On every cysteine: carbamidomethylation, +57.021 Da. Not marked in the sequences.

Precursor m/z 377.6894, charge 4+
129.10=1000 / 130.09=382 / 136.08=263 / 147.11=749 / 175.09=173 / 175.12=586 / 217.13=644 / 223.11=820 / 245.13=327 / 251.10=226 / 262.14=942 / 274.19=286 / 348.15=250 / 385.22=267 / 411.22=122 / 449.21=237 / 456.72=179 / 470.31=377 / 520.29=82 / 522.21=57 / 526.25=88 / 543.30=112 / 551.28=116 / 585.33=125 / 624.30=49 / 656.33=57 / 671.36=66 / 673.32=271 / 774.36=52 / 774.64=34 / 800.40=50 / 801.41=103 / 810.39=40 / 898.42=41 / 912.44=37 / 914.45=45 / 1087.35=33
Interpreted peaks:
147.11 y1
543.30 y4
671.36 y5
800.40 y6
914.45 y7
251.10 b2
348.15 b3
129.10 y1-H2O
130.09 y1-NH3
449.21 y7-NH3^2+
223.11 a2
136.08 imm Y
ID: SYPFVNEQMHKK, very strong, 99%
Modifications: none
Formula: C68H102N18O19S
Precursor error: -0.3 ppm
Share of listed intensity explained: 45%
Bonds covered: 7 of 11
Neutral mass: 1506.728 Da
Residues the ladder does not order: S1-Y2, F4-V5, M9-K11

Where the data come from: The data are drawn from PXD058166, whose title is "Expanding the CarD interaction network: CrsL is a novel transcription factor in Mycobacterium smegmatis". The sample originates from Mycolicibacterium smegmatis. Sample conditions: material: cells; genotype: CarD-FLAG; treatment: anhydrotetracycline induction; dose: 1 ng/mL anhydrotetracycline; time: exponential phase (6 h); medium: Middlebrook 7H9 with 0.2% glycerol and 0.05% Tween 80; extract: anti-FLAG immunoprecipitation eluate. Protease for the digest: trypsin. MS/MS on Orbitrap Fusion Lumos, fragmentation by HCD.